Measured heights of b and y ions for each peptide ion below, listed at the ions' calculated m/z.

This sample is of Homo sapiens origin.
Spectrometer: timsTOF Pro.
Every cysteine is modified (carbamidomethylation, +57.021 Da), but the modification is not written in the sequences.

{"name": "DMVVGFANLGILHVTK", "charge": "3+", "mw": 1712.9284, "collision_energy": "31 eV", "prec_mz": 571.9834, "ms2": [[346.143,36,"b3"],[347.229,46,"y3"],[484.288,32,"y4"],[533.324,63,"y10(2+)"],[597.372,50,"y5"],[606.859,29,"y11(2+)"],[635.369,100,"y12(2+)"],[684.904,43,"y13(2+)"],[710.456,26,"y6"],[767.477,29,"y7"],[880.561,66,"y8"],[994.604,41,"y9"],[1065.641,54,"y10"]]}

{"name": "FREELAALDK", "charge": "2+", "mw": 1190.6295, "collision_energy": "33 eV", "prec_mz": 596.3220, "ms2": [[262.140,40,"y2"],[375.224,68,"y3"],[446.261,31,"y4"],[517.298,47,"y5"],[562.262,55,"b4"],[675.346,43,"b5"],[746.383,41,"b6"],[817.420,100,"b7"],[930.504,24,"b8"],[1045.531,71,"b9"]]}

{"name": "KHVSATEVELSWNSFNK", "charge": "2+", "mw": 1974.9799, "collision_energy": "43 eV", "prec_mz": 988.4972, "ms2": [[365.230,100,"b3"],[495.256,54,"y4"],[523.299,59,"b5"],[609.299,42,"y5"],[852.457,73,"b8"],[882.410,34,"y7"],[981.500,68,"b9"],[995.495,44,"y8"],[1094.584,39,"b10"],[1124.537,32,"y9"],[1223.605,36,"y10"]]}

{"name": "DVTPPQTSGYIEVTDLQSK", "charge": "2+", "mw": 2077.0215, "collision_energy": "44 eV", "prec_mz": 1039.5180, "ms2": [[215.103,46,"b2"],[475.287,100,"y4"],[590.314,77,"y5"],[739.362,24,"b7"],[790.430,69,"y7"],[826.394,59,"b8"],[919.473,50,"y8"],[1288.606,70,"b12"],[1339.674,52,"y12"]]}

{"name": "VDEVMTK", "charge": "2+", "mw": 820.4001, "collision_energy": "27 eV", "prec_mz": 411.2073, "ms2": [[248.160,84,"y2"],[379.201,100,"y3"],[478.269,59,"y4"],[607.312,84,"y5"],[722.339,94,"y6"]]}

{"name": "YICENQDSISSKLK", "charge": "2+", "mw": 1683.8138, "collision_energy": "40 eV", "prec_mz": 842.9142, "ms2": [[437.185,31,"b3"],[475.324,82,"y4"],[562.356,46,"y5"],[566.228,43,"b4"],[680.271,41,"b5"],[762.472,84,"y7"],[808.329,44,"b6"],[877.499,100,"y8"],[923.356,38,"b7"],[1005.557,49,"y9"],[1010.388,26,"b8"],[1119.600,49,"y10"],[1123.472,20,"b9"],[1248.643,13,"y11"],[1408.674,51,"y12"]]}

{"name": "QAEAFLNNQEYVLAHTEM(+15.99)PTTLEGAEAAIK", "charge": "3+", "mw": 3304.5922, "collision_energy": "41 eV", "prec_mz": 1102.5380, "ms2": [[660.335,65,"b6"],[1002.547,61,"y10"],[1103.594,21,"y11"],[1323.639,58,"y24(2+)"],[1324.121,81,"b23(2+)"],[1489.234,100,"y27(2+)"]]}

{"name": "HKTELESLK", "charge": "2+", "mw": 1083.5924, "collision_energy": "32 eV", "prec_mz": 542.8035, "ms2": [[347.229,100,"y3"],[476.271,39,"y4"],[589.356,66,"y5"],[718.398,82,"y6"],[738.378,64,"b6"],[819.446,29,"y7"],[825.410,75,"b7"],[938.494,66,"b8"],[947.541,54,"y8"]]}

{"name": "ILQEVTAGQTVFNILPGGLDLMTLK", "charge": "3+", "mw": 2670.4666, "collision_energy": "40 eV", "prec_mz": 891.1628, "ms2": [[522.792,99,"y10(2+)"],[579.334,67,"y11(2+)"],[583.345,58,"b5"],[684.393,100,"b6"],[720.396,48,"y6"],[755.430,44,"b7"],[812.451,23,"b8"],[866.489,47,"y16(2+)"],[890.502,38,"y8"],[947.523,45,"y9"],[1041.557,31,"b10"],[1044.576,71,"y10"],[1157.660,42,"y11"],[1401.737,40,"b13"]]}